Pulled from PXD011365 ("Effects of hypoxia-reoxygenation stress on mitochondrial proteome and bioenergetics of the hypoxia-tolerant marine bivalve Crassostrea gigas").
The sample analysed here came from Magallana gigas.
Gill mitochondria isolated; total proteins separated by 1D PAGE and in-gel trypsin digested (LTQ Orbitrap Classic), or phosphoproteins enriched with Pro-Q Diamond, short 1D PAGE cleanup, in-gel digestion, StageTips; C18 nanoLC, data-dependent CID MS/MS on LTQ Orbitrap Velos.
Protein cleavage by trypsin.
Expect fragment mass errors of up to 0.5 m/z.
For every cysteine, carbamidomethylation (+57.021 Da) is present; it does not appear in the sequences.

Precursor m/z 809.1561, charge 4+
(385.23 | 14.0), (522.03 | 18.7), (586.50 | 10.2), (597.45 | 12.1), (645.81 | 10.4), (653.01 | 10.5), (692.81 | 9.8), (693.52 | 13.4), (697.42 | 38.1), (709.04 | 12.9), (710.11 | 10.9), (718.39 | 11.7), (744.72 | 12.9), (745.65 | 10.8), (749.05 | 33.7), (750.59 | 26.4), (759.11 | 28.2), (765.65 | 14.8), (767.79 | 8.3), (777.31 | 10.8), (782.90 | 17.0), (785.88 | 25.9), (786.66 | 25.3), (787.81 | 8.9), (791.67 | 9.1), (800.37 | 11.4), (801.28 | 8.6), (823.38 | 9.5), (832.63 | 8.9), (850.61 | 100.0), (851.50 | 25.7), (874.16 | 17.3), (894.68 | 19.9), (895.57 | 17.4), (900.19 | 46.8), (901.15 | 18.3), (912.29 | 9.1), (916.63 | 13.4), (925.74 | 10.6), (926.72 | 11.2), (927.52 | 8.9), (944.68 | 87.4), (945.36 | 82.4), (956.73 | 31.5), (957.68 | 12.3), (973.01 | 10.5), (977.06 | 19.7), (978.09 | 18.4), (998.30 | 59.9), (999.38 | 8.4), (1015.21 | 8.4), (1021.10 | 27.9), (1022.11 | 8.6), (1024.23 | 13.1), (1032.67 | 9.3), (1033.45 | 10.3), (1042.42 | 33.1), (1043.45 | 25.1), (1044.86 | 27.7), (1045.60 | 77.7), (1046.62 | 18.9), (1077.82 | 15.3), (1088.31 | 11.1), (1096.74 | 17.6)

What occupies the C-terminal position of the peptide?
It is lysine (K).

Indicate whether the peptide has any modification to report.
The answer is no.

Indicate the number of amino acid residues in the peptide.
Residues: 28.

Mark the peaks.
945.36 [y8]; 1042.42 [y9]; 785.88 [y14++]; 850.61 [y15++]; 900.19 [y16++]; 956.73 [y17++]; 1021.10 [y18++]; 1077.82 [y19++]; 944.68 [y25+++]; 998.30 [y26+++]; 597.45 [b10++]; 718.39 [b12++]; 832.63 [b14++]; 925.74 [b16++]; 1032.67 [b18++]; 1096.74 [b19++]; 1043.45 [y9 isotope]

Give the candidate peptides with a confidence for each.
1. ELCPDAKHELELVEADLTKPESWEPAVK, 99%

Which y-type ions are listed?
y8, y9, y14, y15, y16, y17, y18, y19, y25 and y26.

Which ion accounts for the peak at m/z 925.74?
The signal at m/z 925.74 is annotated b16++: the first 16 residues (ELCPDAKHELELVEAD), charge 2+.